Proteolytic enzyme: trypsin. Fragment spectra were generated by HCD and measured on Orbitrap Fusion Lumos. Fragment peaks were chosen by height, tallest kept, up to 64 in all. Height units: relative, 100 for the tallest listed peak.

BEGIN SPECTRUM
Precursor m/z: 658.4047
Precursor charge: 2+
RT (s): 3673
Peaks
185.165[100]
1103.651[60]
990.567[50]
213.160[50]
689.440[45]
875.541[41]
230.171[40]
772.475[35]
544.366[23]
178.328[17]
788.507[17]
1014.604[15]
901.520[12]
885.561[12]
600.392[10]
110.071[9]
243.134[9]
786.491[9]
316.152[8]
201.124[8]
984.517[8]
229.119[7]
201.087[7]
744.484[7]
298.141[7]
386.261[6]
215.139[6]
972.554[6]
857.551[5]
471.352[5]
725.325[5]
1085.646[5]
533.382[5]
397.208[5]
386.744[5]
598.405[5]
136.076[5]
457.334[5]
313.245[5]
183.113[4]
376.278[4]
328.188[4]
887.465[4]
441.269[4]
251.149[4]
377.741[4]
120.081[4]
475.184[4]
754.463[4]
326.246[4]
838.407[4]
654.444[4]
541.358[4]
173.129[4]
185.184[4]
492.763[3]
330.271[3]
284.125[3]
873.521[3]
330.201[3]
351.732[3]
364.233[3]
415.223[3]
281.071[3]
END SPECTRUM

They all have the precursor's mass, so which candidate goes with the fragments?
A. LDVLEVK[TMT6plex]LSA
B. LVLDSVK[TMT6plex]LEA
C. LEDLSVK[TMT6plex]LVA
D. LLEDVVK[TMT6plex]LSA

It is B, LVLDSVK[TMT6plex]LEA. Ion types: b and y; matched: 4 for A, 8 for B, 2 for C and 0 for D.

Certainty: near certain
Explained peaks:
185.165,a2
1103.651,y8
990.567,y7
213.160,b2
689.440,y4
875.541,y6
230.171,whole tag
544.366,int SVK[TMT6plex]
788.507,y5
600.392,int K[TMT6plex]LE
243.134,int LE
316.152,int LDS
201.124,int LD-CO
229.119,int LD
201.087,y2-H2O
298.141,int LDS-H2O
215.139,int LE-CO
972.554,y7-H2O
471.352,int K[TMT6plex]L
1085.646,y8-H2O
457.334,int VK[TMT6plex]
328.188,int VLD
441.269,b4
326.246,b3